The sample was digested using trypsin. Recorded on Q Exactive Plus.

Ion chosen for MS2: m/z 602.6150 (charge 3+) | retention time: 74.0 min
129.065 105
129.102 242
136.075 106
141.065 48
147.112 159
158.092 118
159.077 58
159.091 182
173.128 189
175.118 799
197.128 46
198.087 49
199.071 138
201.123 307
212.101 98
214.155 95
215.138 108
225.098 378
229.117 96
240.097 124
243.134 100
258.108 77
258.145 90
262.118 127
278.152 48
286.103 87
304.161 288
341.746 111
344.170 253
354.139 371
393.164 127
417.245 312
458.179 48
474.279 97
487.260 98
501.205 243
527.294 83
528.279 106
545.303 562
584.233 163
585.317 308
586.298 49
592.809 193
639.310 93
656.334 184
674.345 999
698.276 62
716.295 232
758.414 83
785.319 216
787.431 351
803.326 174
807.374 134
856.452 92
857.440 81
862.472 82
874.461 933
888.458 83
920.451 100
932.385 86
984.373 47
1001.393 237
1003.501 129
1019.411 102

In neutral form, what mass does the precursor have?
1804.823 Da, i.e. (m/z − 1.00728) × 3.

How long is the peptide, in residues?
It contains 15 residues.

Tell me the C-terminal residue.
R, that is, arginine.

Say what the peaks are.
175.118 -> y1 | 304.161 -> y2 | 417.245 -> y3 | 545.303 -> y4 | 674.345 -> y5 | 787.431 -> y6 | 874.461 -> y7 | 1003.501 -> y8 | 225.098 -> b2 | 354.139 -> b3 | 501.205 -> b4 | 716.295 -> b6 | 803.326 -> b7 | 1019.411 -> b9 | 158.092 -> y1-NH3 | 527.294 -> y4-H2O | 528.279 -> y4-NH3 | 656.334 -> y5-H2O | 856.452 -> y7-H2O | 857.440 -> y7-NH3 | 785.319 -> b7-H2O | 393.164 -> b7-H2O 2+ | 458.179 -> b8-NH3 2+ | 1001.393 -> b9-H2O | 173.128 -> SL-CO internal | 201.123 -> SL internal | 215.138 -> LE-CO internal | 240.097 -> EQ-H2O internal | 243.134 -> LE internal | 258.108 -> EQ internal

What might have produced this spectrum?
SHEFTNSESLEQLER
Confidence in the match: secure